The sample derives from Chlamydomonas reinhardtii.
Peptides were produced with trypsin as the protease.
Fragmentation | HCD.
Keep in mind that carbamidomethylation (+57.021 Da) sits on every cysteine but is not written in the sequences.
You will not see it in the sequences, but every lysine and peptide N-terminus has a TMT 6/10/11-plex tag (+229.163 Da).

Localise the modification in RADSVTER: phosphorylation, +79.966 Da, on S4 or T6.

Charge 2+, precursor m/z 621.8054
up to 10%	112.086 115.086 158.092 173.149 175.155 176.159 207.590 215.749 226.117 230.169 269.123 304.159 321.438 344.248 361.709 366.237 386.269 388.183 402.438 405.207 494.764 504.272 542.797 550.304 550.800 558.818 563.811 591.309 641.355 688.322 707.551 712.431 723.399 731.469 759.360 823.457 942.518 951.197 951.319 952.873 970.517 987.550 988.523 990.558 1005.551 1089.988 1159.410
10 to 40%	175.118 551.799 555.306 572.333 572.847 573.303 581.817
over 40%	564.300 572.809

Fits S4, not T6: y3+ at 405.207 and y4+ at 504.272. Position of the modification: S4. Written out: RADS[Phospho]VTER.

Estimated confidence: 99%
Identified fragments: 175.118 = y1+, 304.159 = y2+, 405.207 = y3+, 504.272 = y4+, 386.269 = b1+, 572.333 = b3+, 158.092 = y1-NH3+, 388.183 = y3-NH3+, 688.322 = y6-H3PO4+, 759.360 = y7-H3PO4+, 555.306 = b3-NH3+, 641.355 = b4-H3PO4+, 970.517 = b7-H3PO4+, 572.809 = precursor-H3PO4++, 112.086 = imm R-NH3, 230.169 = cleaved tag